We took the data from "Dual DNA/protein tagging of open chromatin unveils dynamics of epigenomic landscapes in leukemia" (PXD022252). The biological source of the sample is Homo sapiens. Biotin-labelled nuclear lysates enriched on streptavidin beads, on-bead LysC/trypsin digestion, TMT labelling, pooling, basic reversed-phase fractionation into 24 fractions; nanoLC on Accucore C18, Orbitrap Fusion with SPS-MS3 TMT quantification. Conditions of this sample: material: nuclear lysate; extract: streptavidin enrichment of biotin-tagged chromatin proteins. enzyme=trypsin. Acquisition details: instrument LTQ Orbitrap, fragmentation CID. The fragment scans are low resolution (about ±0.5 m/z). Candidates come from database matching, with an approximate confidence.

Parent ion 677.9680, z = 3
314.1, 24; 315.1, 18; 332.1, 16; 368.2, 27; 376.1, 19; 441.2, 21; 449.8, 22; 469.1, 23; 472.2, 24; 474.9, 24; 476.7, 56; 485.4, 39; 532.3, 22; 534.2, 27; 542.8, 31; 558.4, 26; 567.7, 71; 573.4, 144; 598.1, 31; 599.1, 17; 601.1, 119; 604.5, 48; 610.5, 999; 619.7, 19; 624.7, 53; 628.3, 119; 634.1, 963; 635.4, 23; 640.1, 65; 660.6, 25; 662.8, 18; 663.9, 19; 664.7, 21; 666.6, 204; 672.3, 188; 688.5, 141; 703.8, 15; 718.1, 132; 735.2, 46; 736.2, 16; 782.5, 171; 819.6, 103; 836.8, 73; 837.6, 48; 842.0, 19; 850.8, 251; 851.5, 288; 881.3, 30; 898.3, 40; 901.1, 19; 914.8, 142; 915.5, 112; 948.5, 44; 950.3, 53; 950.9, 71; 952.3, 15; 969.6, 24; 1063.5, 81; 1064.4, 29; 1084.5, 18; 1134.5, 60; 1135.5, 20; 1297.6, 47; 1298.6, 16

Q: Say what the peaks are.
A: y4 at 469.1, y6 at 735.2, y6 2+ at 368.2, y7 at 898.3, y7 2+ at 449.8, y8 at 969.6, y8 2+ at 485.4, y9 at 1084.5, y9 2+ at 542.8, b2 at 472.2, b4 at 688.5, b5 at 819.6, b6 at 948.5, b7 at 1063.5, b7 2+ at 532.3, b8 at 1134.5, b9 at 1297.6, b10 2+ at 718.1, b11 2+ at 782.5, b12 2+ at 850.8, b13 2+ at 914.8, b13 3+ at 610.5, b14 3+ at 634.1, y3-H2O at 314.1, prec-H2O 3+ at 672.3, y6 M+1 at 736.2, b7 M+1 at 1064.4, b8 M+1 at 1135.5, b9 M+1 at 1298.6

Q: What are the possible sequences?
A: (tmt)-LESEMEDAYHEHQAN (0.99)

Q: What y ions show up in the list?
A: y4, y6, y7, y8 and y9.

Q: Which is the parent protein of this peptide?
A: Splicing factor, proline- and glutamine-rich (SFPQ, P23246), residues 519 to 533.